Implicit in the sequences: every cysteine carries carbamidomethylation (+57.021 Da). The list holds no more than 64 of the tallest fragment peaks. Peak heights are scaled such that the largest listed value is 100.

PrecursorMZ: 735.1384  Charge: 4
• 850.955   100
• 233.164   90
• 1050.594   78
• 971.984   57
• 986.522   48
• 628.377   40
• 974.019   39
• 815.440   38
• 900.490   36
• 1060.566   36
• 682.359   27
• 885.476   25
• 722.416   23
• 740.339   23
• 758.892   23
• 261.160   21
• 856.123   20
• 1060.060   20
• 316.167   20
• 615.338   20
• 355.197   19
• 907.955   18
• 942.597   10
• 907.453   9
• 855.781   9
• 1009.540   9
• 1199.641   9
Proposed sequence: VATTPAFMTAFVAINSQHPPLDKPEVR
Estimated probability: 0.90
Molecular formula: C133H209N35O38S
Calculated mass: 2936.5218 Da
Precursor error: +0.9 ppm
Explained intensity: 56%
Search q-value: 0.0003
Protein match: Periplasmic dipeptide transport protein (dppA-IV, Q88C98)
Observed mass: 2936.524 Da
Residues the ladder does not order: V1-T4, P5-M8, N15-H18, P19-D22, K23-R27
Fragment matches: PAF internal 316.167, b4-H2O 355.197, y5 628.377, y13++ 758.892, y14++ 815.440, y15++ 850.955, y23+++ 855.781, y23+++ 13C 856.123, y16++ 900.490, y17++ 974.019, y18++ 1009.540, y9 1050.594, y19++ 1060.060, y19++ 13C 1060.566

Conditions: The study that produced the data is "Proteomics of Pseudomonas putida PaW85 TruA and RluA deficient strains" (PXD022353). The origin of the sample is Pseudomonas putida KT2440. Sample conditions: strain: PaW85 (KT2440 isogenic); material: whole cells; genotype: truA deletion; medium: M9 glucose + casamino acids; time: mid-log phase. Peptides were produced with trypsin as the protease. Instrument: LTQ Orbitrap XL.